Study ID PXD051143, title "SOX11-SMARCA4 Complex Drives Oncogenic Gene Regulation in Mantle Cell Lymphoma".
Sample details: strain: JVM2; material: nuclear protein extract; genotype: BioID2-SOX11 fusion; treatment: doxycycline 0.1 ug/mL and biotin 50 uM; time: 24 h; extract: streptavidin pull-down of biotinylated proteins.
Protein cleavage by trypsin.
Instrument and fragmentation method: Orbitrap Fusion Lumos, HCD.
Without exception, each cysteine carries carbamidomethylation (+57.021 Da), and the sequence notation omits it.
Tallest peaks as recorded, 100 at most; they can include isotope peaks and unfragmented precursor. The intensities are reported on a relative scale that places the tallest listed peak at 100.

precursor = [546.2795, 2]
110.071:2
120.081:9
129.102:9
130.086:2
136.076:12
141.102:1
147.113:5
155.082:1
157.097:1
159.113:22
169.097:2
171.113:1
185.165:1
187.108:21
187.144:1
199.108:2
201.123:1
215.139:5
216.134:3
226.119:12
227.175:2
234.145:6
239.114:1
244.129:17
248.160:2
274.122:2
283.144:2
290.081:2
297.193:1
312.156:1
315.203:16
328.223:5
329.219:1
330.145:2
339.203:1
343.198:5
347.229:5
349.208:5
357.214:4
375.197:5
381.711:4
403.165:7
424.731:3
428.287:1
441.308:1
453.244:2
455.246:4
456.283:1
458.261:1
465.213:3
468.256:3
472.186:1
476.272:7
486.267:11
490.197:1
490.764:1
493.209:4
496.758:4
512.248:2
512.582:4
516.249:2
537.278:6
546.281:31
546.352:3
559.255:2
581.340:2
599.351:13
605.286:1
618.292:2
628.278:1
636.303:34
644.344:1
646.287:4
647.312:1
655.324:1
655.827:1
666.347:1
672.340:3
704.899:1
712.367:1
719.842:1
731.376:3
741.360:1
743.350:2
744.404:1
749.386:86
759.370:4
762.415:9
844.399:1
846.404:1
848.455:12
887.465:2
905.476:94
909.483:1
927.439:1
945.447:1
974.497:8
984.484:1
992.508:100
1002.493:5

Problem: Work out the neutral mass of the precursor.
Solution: M = (m/z − 1.00728) × 2 = 1090.544 Da.

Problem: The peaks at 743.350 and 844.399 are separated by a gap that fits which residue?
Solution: Here the gap is 101.049, a match for threonine (T) with its residue mass of 101.048.

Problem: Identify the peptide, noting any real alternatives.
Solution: (pyro)-QAFYLHTTK (confident)

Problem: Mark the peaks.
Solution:
- 110.071: immonium H
- 120.081: immonium F
- 129.102: y1-H2O
- 130.086: y1-NH3
- 136.076: immonium Y
- 147.113: y1
- 155.082: a2
- 248.160: y2
- 330.145: b3
- 349.208: y3
- 381.711: y6++
- 455.246: y7++
- 465.213: a4
- 468.256: y4-H2O
- 486.267: y4
- 490.764: y8++
- 493.209: b4
- 537.278: p-H2O++
- 546.281: p++
- 581.340: y5-H2O
- 599.351: y5
- 743.350: b6
- 744.404: y6-H2O
- 762.415: y6
- 844.399: b7
- 909.483: y7
- 927.439: b8-H2O
- 945.447: b8